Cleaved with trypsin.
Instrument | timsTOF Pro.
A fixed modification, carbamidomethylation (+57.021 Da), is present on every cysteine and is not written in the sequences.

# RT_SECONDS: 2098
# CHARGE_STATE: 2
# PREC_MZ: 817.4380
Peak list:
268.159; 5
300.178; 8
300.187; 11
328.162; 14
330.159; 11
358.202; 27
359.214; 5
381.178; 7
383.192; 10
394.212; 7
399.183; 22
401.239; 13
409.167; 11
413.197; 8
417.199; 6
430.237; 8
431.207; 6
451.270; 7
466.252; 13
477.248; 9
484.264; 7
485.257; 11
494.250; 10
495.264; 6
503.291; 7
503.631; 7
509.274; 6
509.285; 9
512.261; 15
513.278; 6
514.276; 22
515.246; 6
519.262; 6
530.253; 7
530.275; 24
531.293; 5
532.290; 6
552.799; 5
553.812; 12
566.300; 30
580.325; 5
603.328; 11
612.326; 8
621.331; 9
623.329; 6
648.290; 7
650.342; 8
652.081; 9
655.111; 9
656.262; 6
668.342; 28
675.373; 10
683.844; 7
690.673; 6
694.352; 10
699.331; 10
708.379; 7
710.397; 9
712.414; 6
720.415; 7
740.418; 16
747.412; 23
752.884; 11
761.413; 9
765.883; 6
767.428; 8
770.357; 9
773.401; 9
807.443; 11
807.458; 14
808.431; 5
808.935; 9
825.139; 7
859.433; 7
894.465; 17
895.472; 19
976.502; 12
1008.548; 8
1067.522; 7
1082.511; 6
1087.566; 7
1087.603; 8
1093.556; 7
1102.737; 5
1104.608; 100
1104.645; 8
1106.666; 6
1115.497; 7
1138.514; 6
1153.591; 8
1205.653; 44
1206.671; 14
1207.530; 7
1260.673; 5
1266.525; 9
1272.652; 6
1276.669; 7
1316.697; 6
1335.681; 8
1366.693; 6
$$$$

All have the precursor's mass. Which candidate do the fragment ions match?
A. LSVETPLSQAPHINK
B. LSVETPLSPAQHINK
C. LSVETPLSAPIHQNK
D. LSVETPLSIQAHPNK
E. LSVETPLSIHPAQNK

Select D (LSVETPLSIQAHPNK). How many b and y ions does each candidate match? 9 for A, 10 for B, 8 for C, 13 for D and 9 for E.

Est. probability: 0.99
Fragment matches:
m/z 358.202: y3
m/z 495.264: y4
m/z 566.300: y5
m/z 694.352: y6
m/z 807.443: y7
m/z 894.465: y8
m/z 1104.608: y10
m/z 552.799: y10^2+
m/z 1205.653: y11
m/z 603.328: y11^2+
m/z 300.187: b3
m/z 530.275: b5
m/z 740.418: b7
m/z 1276.669: b12
m/z 477.248: y4-18
m/z 1087.603: y10-17
m/z 1316.697: y12-18
m/z 708.379: y13-18^2+
m/z 512.261: b5-18
m/z 712.414: a7
m/z 808.431: parent-18^2+
m/z 808.935: parent-17^2+
m/z 330.159: internal-VET
m/z 895.472: y8 isotope